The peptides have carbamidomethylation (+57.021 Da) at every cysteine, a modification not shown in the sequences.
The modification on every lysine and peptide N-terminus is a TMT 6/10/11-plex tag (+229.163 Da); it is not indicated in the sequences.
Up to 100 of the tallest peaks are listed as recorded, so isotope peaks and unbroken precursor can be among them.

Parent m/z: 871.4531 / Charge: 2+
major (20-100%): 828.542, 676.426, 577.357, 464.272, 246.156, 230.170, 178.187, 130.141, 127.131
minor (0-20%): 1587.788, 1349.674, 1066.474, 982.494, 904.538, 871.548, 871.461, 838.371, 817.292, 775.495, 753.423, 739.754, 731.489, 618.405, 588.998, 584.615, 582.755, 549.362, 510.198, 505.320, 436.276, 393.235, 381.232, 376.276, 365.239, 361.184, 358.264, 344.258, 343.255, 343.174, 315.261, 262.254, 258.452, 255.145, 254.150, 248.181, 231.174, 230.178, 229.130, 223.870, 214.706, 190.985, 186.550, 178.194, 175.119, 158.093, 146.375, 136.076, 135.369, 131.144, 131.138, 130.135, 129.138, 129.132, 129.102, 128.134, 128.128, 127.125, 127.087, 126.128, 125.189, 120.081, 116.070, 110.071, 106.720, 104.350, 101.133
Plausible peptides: {"YALVVEYANEDAR": 0.99}
Mods: only the fixed ones; Monoisotopic mass: 1740.8886 Da; Error: +1.8 ppm; Intensity explained: 65%; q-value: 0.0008; From protein: Laminin subunit alpha-5 (LAMA5, O15230); Location: 1109-1121; Precursor neutral mass: 1740.892 Da
Fragment ions: 246.156 y2; 127.131 tag reporter; 230.170 tag ion; 577.357 b3; 130.141 tag reporter; 676.426 b4; 464.272 b2; 393.235 b1; 126.128 tag reporter; 175.119 y1; 904.538 b6; 129.138 tag reporter; 131.144 tag reporter; 131.138 tag reporter; 365.239 a1; 127.125 tag reporter; 128.128 tag reporter; 775.495 b5; 130.135 tag reporter; 361.184 y3; 136.076 Imm-Y; 549.362 a3; 229.130 y2-NH3; 1349.674 y12; 158.093 y1-NH3; 838.371 y7; 436.276 a2; 343.174 y3-H2O; 129.132 tag reporter; 231.174 tag ion iso1; 1066.474 y9; 128.134 tag reporter

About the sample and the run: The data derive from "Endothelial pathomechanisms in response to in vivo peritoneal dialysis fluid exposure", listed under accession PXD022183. The sample under study is from Homo sapiens. Digestion was done with trypsin. The mass spectrometer used was Q Exactive, with HCD as the fragmentation method.